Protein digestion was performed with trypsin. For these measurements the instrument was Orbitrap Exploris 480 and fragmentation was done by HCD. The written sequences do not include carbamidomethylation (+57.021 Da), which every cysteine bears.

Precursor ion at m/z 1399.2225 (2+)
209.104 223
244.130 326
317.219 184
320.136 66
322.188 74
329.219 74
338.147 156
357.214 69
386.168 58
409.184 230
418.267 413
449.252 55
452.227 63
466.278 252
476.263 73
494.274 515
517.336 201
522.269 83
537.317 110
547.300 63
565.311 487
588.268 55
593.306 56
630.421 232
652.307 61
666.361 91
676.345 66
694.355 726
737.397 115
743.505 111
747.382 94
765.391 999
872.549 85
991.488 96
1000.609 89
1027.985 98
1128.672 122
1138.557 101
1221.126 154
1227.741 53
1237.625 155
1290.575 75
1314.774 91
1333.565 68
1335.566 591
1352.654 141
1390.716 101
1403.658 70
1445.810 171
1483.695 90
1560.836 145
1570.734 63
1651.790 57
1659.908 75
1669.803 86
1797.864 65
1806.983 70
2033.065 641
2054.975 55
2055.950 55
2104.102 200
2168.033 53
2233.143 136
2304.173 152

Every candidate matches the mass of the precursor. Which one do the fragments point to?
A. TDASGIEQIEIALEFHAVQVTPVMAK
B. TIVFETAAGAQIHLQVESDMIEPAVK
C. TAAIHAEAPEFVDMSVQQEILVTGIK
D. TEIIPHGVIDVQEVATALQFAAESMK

(C)
The number of matched b and y ions is 0 for A, 1 for B, 35 for C and 1 for D.

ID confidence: 99%
Marked peaks: HA internal = 209.104, b3+ = 244.130, y3+ = 317.219, HAE-H2O internal = 320.136, AIH internal = 322.188, a4+ = 329.219, HAE internal = 338.147, b4+ = 357.214, QQE internal = 386.168, HAEA internal = 409.184, y4+ = 418.267, a5+ = 466.278, b5-H2O+ = 476.263, b5+ = 494.274, y5+ = 517.336, a6+ = 537.317, b6-H2O+ = 547.300, b6+ = 565.311, PEFVD internal = 588.268, y6+ = 630.421, a7+ = 666.361, b7-H2O+ = 676.345, b7+ = 694.355, a8+ = 737.397, y7+ = 743.505, b8-H2O+ = 747.382, b8+ = 765.391, y8+ = 872.549, b10+ = 991.488, y9+ = 1000.609, b19++ = 1027.985, y10+ = 1128.672, b11+ = 1138.557, y22++ = 1221.126, y11+ = 1227.741, b12+ = 1237.625, y12+ = 1314.774, b13+ = 1352.654, prec-NH3++ = 1390.716, y13+ = 1445.810, b14+ = 1483.695, y14+ = 1560.836, b15+ = 1570.734, b16-H2O+ = 1651.790, y15+ = 1659.908, b16+ = 1669.803, b17+ = 1797.864, y16+ = 1806.983, y18+ = 2033.065, y19+ = 2104.102, b20+ = 2168.033, y20+ = 2233.143, y21+ = 2304.173